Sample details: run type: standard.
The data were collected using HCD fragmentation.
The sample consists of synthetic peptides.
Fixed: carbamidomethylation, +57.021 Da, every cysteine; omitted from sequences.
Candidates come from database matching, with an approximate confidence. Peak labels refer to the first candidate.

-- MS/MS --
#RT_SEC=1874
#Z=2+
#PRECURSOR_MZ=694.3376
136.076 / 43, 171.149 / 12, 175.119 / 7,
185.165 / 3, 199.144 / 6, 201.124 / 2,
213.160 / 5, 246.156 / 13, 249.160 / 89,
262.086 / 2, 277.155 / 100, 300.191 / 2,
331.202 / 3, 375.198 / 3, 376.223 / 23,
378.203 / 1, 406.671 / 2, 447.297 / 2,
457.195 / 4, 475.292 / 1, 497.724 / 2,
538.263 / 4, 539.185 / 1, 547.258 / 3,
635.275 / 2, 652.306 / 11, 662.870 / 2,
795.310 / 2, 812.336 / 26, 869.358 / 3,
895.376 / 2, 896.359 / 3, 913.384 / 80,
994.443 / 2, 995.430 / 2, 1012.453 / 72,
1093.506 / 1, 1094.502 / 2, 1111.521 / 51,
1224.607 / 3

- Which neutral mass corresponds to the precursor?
  In daltons, 1386.661, from (m/z − 1.00728) × 2.

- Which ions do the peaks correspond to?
  y1 = 175.119 | y2 = 246.156 | y3 = 375.198 | y4 = 538.263 | y5 = 652.306 | y6 = 812.336 | y6++ = 406.671 | y7 = 913.384 | y7++ = 457.195 | y8 = 1012.453 | y9 = 1111.521 | y10 = 1224.607 | b2 = 277.155 | b3 = 376.223 | b4 = 475.292 | y5-NH3 = 635.275 | y6-NH3 = 795.310 | y7-H2O = 895.376 | y7-NH3 = 896.359 | y8-H2O = 994.443 | y8-NH3 = 995.430 | y8-H2O++ = 497.724 | y9-H2O = 1093.506 | y9-NH3 = 1094.502 | y9-H2O++ = 547.258 | a2 = 249.160 | a4 = 447.297 | internal VV-CO = 171.149 | internal LV-CO = 185.165 | internal VV = 199.144 | internal VT = 201.124 | internal LV = 213.160 | internal TC = 262.086 | internal VVT = 300.191 | imm Y = 136.076

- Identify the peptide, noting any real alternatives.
  YLVVTCNYEAR (prob. 99%)

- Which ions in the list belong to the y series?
  y1, y2, y3, y4, y5, y6, y7, y8, y9 and y10.

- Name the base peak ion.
  That peak, m/z 277.155, is b2: the first 2 residues (YL), charge 1+.

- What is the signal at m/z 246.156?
  The peak at m/z 246.156 belongs to y2, i.e. the last 2 residues (AR), charge 1+.